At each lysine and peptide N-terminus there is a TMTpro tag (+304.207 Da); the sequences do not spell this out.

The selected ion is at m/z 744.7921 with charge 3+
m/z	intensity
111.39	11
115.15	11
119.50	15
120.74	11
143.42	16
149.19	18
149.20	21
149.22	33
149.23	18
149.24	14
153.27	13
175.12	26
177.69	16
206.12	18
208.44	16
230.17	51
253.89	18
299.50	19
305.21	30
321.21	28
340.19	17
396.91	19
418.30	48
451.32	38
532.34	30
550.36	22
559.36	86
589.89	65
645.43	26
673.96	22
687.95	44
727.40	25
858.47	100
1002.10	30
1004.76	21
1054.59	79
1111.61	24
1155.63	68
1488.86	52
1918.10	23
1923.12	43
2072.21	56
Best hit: LNLKTPVPSDIAISR
ID confidence: 99%
PTMs: only the fixed ones
Molecular formula: C88[13C]14H176N22[15N]4O28
Theoretical neutral mass: 2231.3498 Da
Matched intensity: 45%
Bonds covered: 8 of 14
Source protein: C-1-tetrahydrofolate synthase, cytoplasmic (Mthfd1, Q922D8)
Neutral mass: 2231.354 Da
Order taken from the database: P6-V7, P8-D10, I11-S14
Ions assigned:
858.47: y8
559.36: y5
1054.59: y10
1155.63: y11
589.89: b5^2
418.30: b1
687.95: b7^2
305.21: whole tag
532.34: b2
645.43: b3
175.12: y1

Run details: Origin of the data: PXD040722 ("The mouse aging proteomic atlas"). The biological material was derived from Mus musculus. The peptides come from proteins digested with trypsin. Recorded on Orbitrap Fusion Lumos.